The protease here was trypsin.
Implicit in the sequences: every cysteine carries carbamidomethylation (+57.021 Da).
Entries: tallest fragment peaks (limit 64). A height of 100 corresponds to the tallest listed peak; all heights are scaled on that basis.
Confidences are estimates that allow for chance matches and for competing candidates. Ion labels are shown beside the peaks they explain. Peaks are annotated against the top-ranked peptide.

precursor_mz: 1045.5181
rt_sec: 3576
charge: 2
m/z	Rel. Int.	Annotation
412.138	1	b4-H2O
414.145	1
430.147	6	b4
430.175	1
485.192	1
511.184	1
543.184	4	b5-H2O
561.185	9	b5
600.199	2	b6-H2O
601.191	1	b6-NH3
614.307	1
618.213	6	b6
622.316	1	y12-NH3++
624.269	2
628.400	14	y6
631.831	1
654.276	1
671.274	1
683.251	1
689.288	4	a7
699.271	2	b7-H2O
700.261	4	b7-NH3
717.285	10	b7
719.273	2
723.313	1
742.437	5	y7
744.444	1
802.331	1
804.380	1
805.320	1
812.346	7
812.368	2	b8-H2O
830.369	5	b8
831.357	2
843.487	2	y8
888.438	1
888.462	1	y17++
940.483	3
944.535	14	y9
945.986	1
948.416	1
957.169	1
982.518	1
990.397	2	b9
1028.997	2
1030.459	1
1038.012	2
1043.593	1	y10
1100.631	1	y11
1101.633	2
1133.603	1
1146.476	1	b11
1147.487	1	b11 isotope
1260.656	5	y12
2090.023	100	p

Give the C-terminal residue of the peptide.
That is lysine (K).

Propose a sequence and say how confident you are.
EANDMGVICGVTTNPSLIAK - 99%